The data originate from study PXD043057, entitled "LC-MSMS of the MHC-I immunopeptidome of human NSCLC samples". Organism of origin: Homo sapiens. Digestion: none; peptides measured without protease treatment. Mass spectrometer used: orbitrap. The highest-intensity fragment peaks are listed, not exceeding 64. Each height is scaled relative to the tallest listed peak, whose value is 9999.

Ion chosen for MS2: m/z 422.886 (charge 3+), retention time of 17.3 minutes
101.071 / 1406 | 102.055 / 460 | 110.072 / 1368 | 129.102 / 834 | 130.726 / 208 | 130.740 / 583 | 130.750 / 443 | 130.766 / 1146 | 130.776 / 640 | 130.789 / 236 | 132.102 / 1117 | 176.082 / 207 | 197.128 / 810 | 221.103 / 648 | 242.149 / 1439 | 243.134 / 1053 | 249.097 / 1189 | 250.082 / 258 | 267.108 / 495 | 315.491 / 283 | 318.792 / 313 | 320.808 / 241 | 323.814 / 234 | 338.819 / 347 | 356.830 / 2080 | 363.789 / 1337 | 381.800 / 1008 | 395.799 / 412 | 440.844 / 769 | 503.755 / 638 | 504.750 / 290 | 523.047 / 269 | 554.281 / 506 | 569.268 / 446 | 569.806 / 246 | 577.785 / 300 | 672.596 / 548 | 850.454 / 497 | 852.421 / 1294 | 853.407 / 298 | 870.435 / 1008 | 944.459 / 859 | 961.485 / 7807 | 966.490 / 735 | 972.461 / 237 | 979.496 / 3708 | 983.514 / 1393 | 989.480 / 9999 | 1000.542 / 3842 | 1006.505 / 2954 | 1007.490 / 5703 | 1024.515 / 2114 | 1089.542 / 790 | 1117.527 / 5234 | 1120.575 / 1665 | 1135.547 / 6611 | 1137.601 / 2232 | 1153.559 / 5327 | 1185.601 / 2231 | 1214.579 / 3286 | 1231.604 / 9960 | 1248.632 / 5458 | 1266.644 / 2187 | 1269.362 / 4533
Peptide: EHYRRQHQL [high, 99%]
Mods: none; Theoretical neutral mass: 1265.6378 Da; Protein: Piezo-type mechanosensitive ion channel component 1 (PIEZO1, Q92508); Protein positions: 950-958; Taxon: Homo sapiens
Peaks accounted for:
101.071 / 1406 "Q immonium" | 102.055 / 460 "a1+" | 110.072 / 1368 "H immonium" | 129.102 / 834 "?" | 130.726 / 208 "?" | 130.740 / 583 "?" | 130.750 / 443 "?" | 130.766 / 1146 "?" | 130.776 / 640 "?" | 130.789 / 236 "?" | 132.102 / 1117 "y1+" | 176.082 / 207 "?" | 197.128 / 810 "?" | 221.103 / 648 "?" | 242.149 / 1439 "y2-H2O+" | 243.134 / 1053 "y2-NH3+" | 249.097 / 1189 "b2-H2O+" | 250.082 / 258 "?" | 267.108 / 495 "b2+" | 315.491 / 283 "?" | 318.792 / 313 "?" | 320.808 / 241 "?" | 323.814 / 234 "?" | 338.819 / 347 "?" | 356.830 / 2080 "?" | 363.789 / 1337 "?" | 381.800 / 1008 "?" | 395.799 / 412 "?" | 440.844 / 769 "?" | 503.755 / 638 "?" | 504.750 / 290 "?" | 523.047 / 269 "?" | 554.281 / 506 "?" | 569.268 / 446 "?" | 569.806 / 246 "?" | 577.785 / 300 "?" | 672.596 / 548 "?" | 850.454 / 497 "?" | 852.421 / 1294 "b6-H2O+" | 853.407 / 298 "b6-NH3+" | 870.435 / 1008 "b6+" | 944.459 / 859 "?" | 961.485 / 7807 "?" | 966.490 / 735 "?" | 972.461 / 237 "?" | 979.496 / 3708 "a7+" | 983.514 / 1393 "y7-NH3+" | 989.480 / 9999 "b7-H2O+" | 1000.542 / 3842 "y7+" | 1006.505 / 2954 "?" | 1007.490 / 5703 "b7+" | 1024.515 / 2114 "?" | 1089.542 / 790 "?" | 1117.527 / 5234 "b8-H2O+" | 1120.575 / 1665 "y8-NH3+" | 1135.547 / 6611 "b8+" | 1137.601 / 2232 "y8+" | 1153.559 / 5327 "?" | 1185.601 / 2231 "?" | 1214.579 / 3286 "?" | 1231.604 / 9960 "?" | 1248.632 / 5458 "?" | 1266.644 / 2187 "precursor+" | 1269.362 / 4533 "?"